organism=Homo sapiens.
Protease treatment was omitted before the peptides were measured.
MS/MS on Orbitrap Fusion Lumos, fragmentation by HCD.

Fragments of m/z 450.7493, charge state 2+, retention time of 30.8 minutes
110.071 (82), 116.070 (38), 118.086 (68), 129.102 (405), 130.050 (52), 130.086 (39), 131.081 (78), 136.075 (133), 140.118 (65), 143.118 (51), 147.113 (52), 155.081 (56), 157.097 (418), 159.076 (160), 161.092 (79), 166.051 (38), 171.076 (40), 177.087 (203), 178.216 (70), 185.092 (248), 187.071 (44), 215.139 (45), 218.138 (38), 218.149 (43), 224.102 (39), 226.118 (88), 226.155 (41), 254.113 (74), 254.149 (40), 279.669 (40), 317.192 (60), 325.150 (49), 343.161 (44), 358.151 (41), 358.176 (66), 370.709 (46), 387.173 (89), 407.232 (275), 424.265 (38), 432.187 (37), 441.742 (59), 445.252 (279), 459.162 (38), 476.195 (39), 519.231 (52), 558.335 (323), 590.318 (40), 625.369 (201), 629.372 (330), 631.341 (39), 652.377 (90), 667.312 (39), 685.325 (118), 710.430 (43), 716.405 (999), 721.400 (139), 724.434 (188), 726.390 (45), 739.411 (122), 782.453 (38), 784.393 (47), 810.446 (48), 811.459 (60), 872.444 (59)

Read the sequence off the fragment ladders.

Charge 2+ and m/z 450.7493 put the neutral mass of the precursor at 899.484 Da.

The y series is read from the C-terminus and starts from water plus a proton (19.018):
y2 161.092: +142.074 = possibly A + A
y3 317.192: +156.100 = R
y4 445.252: +128.060 = Q
y5 558.335: +113.083 = L/I
y6 629.372: +71.037 = A
y7 716.405: +87.033 = S
Mass difference, last y ion to MH+: 184.09 = possibly P + S (order not shown)

b ladder (N-terminus first), start = proton (1.007):
b2 185.092: +184.085 = possibly P + S (order not shown)
b4 343.161: +158.069 = possibly A + S, or G + T (order not shown)

Result: [184.085 Da]SALQR[142.074 Da], incomplete where a mass is shown. Mass does not tell L from I, so L stands for either.

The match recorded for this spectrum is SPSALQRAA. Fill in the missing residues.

184.085 Da is SP, whose residues add up to 184.085.
142.074 Da is AA, whose residues add up to 142.074.
The peptide's calculated mass is 899.482 Da.

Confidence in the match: 99%
Assigned peaks:
y2 161.092
y3 317.192
y4 445.252
y5 558.335
y5++ 279.669
y6 629.372
y7 716.405
y8++ 407.232
b2 185.092
b4 343.161
b7++ 370.709
b3-H2O 254.113
b4-H2O 325.150
a2 157.097
precursor-H2O++ 441.742
SA-CO internal 131.081
SA internal 159.076